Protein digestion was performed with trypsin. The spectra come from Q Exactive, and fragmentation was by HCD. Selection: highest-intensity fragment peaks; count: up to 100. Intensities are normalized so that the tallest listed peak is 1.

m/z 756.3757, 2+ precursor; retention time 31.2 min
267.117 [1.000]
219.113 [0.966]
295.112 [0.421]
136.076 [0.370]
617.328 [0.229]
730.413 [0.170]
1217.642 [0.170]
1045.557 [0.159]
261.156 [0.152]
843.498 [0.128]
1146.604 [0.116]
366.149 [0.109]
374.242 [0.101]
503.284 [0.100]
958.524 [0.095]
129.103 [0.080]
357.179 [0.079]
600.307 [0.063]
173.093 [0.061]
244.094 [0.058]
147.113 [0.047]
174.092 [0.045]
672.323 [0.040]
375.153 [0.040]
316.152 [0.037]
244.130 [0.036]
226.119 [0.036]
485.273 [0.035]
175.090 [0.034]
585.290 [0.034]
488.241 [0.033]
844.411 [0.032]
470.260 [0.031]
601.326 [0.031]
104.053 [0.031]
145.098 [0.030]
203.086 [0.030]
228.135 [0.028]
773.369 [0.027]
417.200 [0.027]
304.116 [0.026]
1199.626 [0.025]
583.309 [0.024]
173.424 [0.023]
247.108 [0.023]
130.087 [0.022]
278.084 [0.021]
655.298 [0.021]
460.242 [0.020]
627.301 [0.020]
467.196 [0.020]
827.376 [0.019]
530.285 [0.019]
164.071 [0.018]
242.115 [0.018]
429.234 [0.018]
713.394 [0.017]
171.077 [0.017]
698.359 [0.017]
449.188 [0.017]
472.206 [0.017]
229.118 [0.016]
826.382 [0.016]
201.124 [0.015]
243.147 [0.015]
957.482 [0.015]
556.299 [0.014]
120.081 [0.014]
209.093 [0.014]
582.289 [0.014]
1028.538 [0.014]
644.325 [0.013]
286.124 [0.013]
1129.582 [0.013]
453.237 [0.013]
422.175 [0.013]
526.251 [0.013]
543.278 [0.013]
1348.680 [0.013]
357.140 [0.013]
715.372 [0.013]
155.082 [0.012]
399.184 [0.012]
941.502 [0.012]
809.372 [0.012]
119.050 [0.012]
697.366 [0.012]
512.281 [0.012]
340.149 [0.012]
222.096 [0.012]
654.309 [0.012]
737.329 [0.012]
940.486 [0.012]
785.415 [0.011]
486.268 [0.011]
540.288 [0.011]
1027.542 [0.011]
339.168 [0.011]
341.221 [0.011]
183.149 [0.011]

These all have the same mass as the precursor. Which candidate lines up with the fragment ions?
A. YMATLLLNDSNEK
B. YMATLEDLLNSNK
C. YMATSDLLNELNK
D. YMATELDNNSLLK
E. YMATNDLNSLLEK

Selected: C, YMATSDLLNELNK. How many b and y ions does each candidate match? 8 for A, 9 for B, 15 for C, 8 for D and 8 for E.

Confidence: 99%
Fragment annotation: 147.113 is y(1), 261.156 is y(2), 374.242 is y(3), 503.284 is y(4), 617.328 is y(5), 730.413 is y(6), 843.498 is y(7), 958.524 is y(8), 1045.557 is y(9), 1146.604 is y(10), 1217.642 is y(11), 1348.680 is y(12), 295.112 is b(2), 366.149 is b(3), 467.196 is b(4), 129.103 is y(1)-H2O, 130.087 is y(1)-NH3, 243.147 is y(2)-H2O, 244.130 is y(2)-NH3, 485.273 is y(4)-H2O, 600.307 is y(5)-NH3, 941.502 is y(8)-NH3, 1027.542 is y(9)-H2O, 1028.538 is y(9)-NH3, 1129.582 is y(10)-NH3, 1199.626 is y(11)-H2O, 449.188 is b(4)-H2O, 267.117 is a(2), 145.098 is internal AT-CO, 155.082 is internal AT-H2O, 173.093 is internal AT, 175.090 is internal MA-CO, 201.124 is internal DL-CO, 203.086 is internal MA, 228.135 is internal LN, 229.118 is internal DL, 244.094 is internal NE, 304.116 is internal TSD, 316.152 is internal SDL, 339.168 is internal LNE-H2O, 341.221 is internal LLN, 357.179 is internal LNE, 375.153 is internal ATSD, 417.200 is internal TSDL, 429.234 is internal SDLL, 470.260 is internal LLNE, 104.053 is M immonium, 136.076 is Y immonium